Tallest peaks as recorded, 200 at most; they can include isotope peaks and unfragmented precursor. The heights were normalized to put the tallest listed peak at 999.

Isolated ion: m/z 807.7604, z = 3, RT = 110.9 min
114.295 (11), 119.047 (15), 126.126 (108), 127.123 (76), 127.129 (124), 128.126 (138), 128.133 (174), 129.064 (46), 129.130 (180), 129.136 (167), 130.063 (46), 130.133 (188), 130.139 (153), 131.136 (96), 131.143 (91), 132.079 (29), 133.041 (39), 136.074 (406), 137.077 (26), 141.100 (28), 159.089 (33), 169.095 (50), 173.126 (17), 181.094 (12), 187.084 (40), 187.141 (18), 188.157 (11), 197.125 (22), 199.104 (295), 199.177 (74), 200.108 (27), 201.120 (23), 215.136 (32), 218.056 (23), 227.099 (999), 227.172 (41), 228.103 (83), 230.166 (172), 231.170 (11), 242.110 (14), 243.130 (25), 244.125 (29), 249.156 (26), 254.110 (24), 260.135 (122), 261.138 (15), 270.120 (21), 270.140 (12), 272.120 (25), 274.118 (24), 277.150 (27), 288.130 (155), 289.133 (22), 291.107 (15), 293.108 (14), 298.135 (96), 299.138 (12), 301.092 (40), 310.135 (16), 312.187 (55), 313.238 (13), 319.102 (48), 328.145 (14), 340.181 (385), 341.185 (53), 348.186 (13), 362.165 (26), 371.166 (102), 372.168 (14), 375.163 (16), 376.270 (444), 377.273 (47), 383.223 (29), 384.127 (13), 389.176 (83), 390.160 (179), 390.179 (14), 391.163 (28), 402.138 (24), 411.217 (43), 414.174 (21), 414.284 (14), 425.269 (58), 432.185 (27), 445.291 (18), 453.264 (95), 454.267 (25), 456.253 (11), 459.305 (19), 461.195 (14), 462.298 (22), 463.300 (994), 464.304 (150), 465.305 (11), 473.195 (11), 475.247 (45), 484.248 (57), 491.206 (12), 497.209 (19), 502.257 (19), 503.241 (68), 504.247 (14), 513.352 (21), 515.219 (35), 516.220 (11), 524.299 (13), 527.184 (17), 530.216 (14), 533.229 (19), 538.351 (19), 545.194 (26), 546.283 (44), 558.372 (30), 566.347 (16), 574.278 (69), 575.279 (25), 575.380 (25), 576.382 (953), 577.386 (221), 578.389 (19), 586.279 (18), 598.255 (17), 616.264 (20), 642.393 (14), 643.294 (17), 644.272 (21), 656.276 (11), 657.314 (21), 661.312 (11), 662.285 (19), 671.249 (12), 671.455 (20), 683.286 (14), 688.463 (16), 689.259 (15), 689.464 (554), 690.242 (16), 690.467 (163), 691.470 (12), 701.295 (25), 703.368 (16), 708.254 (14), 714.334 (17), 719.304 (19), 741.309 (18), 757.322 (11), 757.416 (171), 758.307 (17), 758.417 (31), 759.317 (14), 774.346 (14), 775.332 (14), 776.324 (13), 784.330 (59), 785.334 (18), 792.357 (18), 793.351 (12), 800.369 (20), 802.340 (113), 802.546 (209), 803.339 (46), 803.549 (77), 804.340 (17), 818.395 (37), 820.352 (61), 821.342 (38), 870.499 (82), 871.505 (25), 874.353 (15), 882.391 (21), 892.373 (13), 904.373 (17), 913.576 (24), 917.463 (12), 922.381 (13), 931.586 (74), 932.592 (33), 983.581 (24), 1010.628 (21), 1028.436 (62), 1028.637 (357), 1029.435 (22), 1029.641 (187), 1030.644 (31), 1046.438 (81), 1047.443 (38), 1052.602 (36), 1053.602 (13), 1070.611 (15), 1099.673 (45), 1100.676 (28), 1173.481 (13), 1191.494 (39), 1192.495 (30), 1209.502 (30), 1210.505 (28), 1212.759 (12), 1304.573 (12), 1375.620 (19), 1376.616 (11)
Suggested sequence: TWTLC(cam)GTPEYLAPEIILSK(tmt) 99%
Modifications: carbamidomethylation on C5 and a TMT 6/10/11-plex tag on K19 | Precursor error: -11.2 ppm | Explained intensity: 85% | Bond coverage: 16 of 18 | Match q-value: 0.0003
Peaks accounted for:
* 227.099 = internal-PE
* 463.300 = y2+
* 576.382 = y3+
* 689.464 = y4+
* 376.270 = y1+
* 136.074 = imm. Y
* 340.181 = internal-PEI
* 1028.637 = y7+
* 199.104 = internal-TP
* 577.386 = y3+ iso1
* 802.546 = y5+
* 130.133 = reporter
* 1029.641 = y7+ iso1
* 129.130 = reporter
* 390.160 = internal-PEY
* 128.133 = reporter
* 230.166 = intact tag
* 129.136 = reporter
* 690.467 = y4+ iso1
* 288.130 = b2+
* 130.139 = reporter
* 464.304 = y2+ iso1
* 128.126 = reporter
* 127.129 = reporter
* 260.135 = a2+
* 802.340 = b7-H2O+
* 126.126 = reporter
* 371.166 = b3-H2O+
* 298.135 = internal-APE
* 131.136 = reporter
* 453.264 = internal-PEII
* 131.143 = reporter
* 228.103 = internal-PE iso1
* 389.176 = b3+
* 1046.438 = b9+
* 803.549 = y5+ iso1
* 127.123 = reporter
* 931.586 = y6+
* 199.177 = internal-II-CO
* 574.278 = internal-PEYLA
* 503.241 = internal-PEYL
* 1028.436 = b9-H2O+
* 820.352 = b7+
* 484.248 = b4-H2O+
* 341.185 = internal-PEI iso1
* 169.095 = internal-AP
* 319.102 = internal-C(cam)GT
* 377.273 = y1+ iso1
* 803.339 = b7-H2O+ iso1
* 1099.673 = y8+
* 411.217 = internal-LAPE
* 227.172 = internal-II
* 301.092 = internal-C(cam)GT-H2O
* 1191.494 = b10-H2O+
* 133.041 = imm. C(cam)
* 1047.443 = b9+ iso1
* 932.592 = y6+ iso1
* 159.089 = imm. W
* 215.136 = internal-TL
* 1030.644 = y7+ iso2
* 1209.502 = b10+
* 1192.495 = b10-H2O+ iso1
* 558.372 = y3-H2O+
* 1210.505 = b10+ iso1
* 391.163 = internal-PEY iso1
* 1100.676 = y8+ iso1
* 141.100 = internal-AP-CO
* 277.150 = internal-YL
* 200.108 = internal-TP iso1
* 432.185 = internal-TLC(cam)G
* 137.077 = imm. Y iso1
* 249.156 = internal-YL-CO
* 243.130 = internal-EI
* 575.279 = internal-PEYLA iso1
* 454.267 = internal-PEII iso1
* 701.295 = b6-H2O+
* 913.576 = y6-H2O+
* 274.118 = internal-LC(cam)
* 218.056 = internal-C(cam)G
* 201.120 = internal-LS
* 197.125 = internal-TL-H2O
* 1029.435 = b9-H2O+ iso1
* 289.133 = b2+ iso1
* 1010.628 = y7-H2O+
* 644.272 = b5-H2O+
* 270.120 = b2-H2O+
* 671.455 = y4-H2O+
* 662.285 = b5+
* 1375.620 = b12-H2O+
* 719.304 = b6+
* 578.389 = y3+ iso2
* 502.257 = b4+
* 187.141 = internal-TL-CO
* 445.291 = y2-H2O+
* 792.357 = a7+
* 173.126 = internal-LS-CO
* 804.340 = b7-H2O+ iso2
* 375.163 = internal-TLC(cam)
* 310.135 = internal-TPE-H2O
* 566.347 = internal-PEIIL
* 261.138 = a2+ iso1
* 504.247 = internal-PEYL iso1
* 390.179 = b3+ iso1
* 372.168 = b3-H2O+ iso1
* 328.145 = internal-TPE
* 293.108 = internal-EY
* 348.186 = internal-YLA
* 1212.759 = y9+
* 491.206 = internal-TPEY
* 181.094 = internal-TP-H2O
* 1304.573 = b11-H2O+
* 299.138 = internal-APE iso1
* 691.470 = y4+ iso2
* 231.170 = intact tag iso1
* 465.305 = y2+ iso2
* 1376.616 = b12-H2O+ iso1

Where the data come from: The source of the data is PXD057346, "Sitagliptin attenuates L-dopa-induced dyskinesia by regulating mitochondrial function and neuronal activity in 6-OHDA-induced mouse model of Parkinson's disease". The origin of the sample is Mus musculus. Experimental condition: run type: fraction series; material: striatum; mixed conditions: vehicle + L-dopa and sitagliptin + L-dopa; fraction: fraction 05. Protease for the digest: trypsin. The instrument in this experiment was Orbitrap Exploris 240; ions were fragmented by HCD.